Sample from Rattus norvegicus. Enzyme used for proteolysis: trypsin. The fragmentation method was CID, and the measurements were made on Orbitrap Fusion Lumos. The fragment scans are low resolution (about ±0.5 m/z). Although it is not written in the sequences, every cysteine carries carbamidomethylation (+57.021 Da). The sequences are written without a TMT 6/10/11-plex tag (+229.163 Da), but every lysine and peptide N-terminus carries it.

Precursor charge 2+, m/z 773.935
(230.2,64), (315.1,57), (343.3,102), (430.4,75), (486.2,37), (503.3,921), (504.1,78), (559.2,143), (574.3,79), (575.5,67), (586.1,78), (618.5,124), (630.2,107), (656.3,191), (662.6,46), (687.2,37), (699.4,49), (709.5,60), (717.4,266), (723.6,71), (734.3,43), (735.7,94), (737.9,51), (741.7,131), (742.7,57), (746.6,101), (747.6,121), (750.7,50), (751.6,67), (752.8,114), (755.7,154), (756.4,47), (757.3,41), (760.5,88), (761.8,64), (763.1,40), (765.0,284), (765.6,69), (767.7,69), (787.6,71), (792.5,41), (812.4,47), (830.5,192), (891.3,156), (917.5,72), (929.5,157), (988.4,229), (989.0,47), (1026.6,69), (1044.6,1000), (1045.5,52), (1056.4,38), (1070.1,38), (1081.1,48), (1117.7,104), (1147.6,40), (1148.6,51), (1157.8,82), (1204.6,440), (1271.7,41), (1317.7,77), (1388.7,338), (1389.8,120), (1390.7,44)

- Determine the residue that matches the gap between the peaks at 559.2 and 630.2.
  The gap is 71.0, which matches alanine (A), residue mass 71.0.

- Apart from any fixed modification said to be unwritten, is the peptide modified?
  No, nothing to report.

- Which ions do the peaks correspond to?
  b1 at 343.3, b2 at 430.4, y4 at 503.3, y4 isotope at 504.1, b3 at 559.2, y5 at 618.5, b4 at 630.2, b5 or y6 at 717.4, parent-18^2 at 765.0, y7 or b6 at 830.5, y8 at 917.5, b7 at 929.5, y9 at 988.4, b8-18 at 1026.6, b8 at 1044.6, b8 isotope at 1045.5, y10 at 1117.7, b9 at 1157.8, y11 at 1204.6, b10 at 1271.7

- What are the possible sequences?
  ISEASLVDLNTR
Estimated probability: 99%
Other candidates: none